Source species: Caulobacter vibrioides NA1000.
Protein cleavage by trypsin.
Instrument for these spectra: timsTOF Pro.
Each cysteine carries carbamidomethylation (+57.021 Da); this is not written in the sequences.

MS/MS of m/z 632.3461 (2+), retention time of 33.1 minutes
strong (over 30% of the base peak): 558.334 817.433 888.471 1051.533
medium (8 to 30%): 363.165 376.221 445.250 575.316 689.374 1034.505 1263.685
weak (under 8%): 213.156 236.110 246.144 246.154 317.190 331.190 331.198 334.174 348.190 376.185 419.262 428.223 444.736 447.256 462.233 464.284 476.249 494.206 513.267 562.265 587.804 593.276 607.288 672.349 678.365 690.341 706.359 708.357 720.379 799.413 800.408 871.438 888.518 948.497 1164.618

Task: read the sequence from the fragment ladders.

The precursor ion at m/z 632.3461 carries charge 2+, so its neutral mass is 1262.678 Da.

y series (read from the C-terminus; start 19.018, water plus a proton):
y2 246.154: +227.136 = a gap consistent with A + R, or L/I + N, or Q + V
y3 317.190: +71.036 = A
y4 445.250: +128.060 = Q
y5 558.334: +113.084 = L/I
y6 689.374: +131.040 = M
y7 817.433: +128.059 = Q
y8 888.471: +71.038 = A
y9 1051.533: +163.062 = Y
y10 1164.618: +113.085 = L/I
Last y ion to whole peptide (MH+): 99.07 = V

The b ions, taken from the N-terminus, build up from a proton (1.007):
b2 213.156: +212.149 = a gap consistent with L/I + V
b3 376.221: +163.065 = Y
b4 447.256: +71.035 = A
b5 575.316: +128.060 = Q
b6 706.359: +131.043 = M

From these steps alone: VLYAQMLQA{227.136}. Leu and Ile weigh the same, so both are written L.

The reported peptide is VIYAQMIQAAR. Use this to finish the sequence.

227.136 = AR (calculated 227.138)
Peptide mass: 1262.681 Da (calculated).

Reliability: confident
Peak annotations: 1051.533 [y9], 817.433 [y7], 888.471 [y8], 558.334 [y5], 689.374 [y6], 1263.685 [p], 445.250 [y4], 376.221 [b3], 1034.505 [y9-NH3], 363.165 [internal YAQ], 575.316 [b5], 1164.618 [y10], 317.190 [y3], 800.408 [y7-NH3], 447.256 [b4], 706.359 [b6], 213.156 [b2], 476.249 [internal IYAQ], 428.223 [y4-NH3], 871.438 [y8-NH3], 678.365 [a6], 494.206 [internal YAQM], 419.262 [a4], 444.736 [y8++], 246.154 [y2], 348.190 [internal IYA], 672.349 [y6-NH3]